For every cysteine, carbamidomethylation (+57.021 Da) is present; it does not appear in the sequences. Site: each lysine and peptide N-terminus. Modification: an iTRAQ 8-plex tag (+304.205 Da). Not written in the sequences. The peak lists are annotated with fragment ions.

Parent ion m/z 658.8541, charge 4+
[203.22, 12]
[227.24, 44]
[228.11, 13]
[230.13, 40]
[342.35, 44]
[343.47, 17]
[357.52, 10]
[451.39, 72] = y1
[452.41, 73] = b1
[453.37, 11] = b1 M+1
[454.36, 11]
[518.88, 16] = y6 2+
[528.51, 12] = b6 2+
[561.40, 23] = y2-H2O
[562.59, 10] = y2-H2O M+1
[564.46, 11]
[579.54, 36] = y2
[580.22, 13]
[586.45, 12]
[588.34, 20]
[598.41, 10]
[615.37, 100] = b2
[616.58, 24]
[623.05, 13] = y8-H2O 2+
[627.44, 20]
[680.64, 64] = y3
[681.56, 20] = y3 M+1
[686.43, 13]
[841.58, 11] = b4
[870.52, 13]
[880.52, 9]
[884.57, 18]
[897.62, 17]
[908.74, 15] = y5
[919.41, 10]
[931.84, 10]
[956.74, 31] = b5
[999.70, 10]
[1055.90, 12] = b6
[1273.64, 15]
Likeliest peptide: FYPEDVADELIQDITQK (high, 99%)
Theoretical neutral mass: 2631.3893 Da
Matched intensity: 56%
Cleavages seen: 10 of 16
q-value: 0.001
Residues the ladder does not order: P3-E4, A7-I11, D13-I14

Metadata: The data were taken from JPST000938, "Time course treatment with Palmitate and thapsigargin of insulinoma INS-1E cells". Organism: Rattus rattus. Experimental condition: material: INS-1E insulinoma cells; strain: INS-1E. The proteins underwent trypsin digestion. MS2 spectra: CID, acquired on LTQ Orbitrap Velos. MS2 resolution: low (0.5 m/z tolerance).